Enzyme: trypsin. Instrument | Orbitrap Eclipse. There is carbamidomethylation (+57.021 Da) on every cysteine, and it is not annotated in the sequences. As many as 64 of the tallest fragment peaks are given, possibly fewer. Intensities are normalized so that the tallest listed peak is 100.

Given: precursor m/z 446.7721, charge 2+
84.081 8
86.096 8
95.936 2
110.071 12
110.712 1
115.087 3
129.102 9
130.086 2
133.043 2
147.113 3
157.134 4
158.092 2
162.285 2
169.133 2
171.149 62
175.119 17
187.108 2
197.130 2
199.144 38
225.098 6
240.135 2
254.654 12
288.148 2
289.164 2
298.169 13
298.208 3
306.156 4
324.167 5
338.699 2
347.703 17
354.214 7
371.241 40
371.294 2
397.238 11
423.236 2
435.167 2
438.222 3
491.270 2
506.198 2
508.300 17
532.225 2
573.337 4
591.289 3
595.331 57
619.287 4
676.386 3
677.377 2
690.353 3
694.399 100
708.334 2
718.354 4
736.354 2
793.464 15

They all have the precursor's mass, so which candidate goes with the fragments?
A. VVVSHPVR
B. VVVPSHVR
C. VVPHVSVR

The answer is A, VVVSHPVR. The b and y ion matches total 11 for A, 9 for B and 6 for C.

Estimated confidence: 0.99
Assigned peaks: imm(H) 110.071; y1-NH3 158.092; internal PV-CO 169.133; a2 171.149; y1 175.119; internal VS 187.108; internal PV 197.130; b2 199.144; internal SH 225.098; y4^2+ 254.654; y5-H2O^2+ 289.164; y5^2+ 298.169; internal VSH-H2O 306.156; internal VSH 324.167; y6-H2O^2+ 338.699; y6^2+ 347.703; y3-NH3 354.214; y3 371.241; y7^2+ 397.238; internal VVSH 423.236; y4-NH3 491.270; y4 508.300; y5 595.331; y6-H2O 676.386; y6-NH3 677.377; y6 694.399; y7 793.464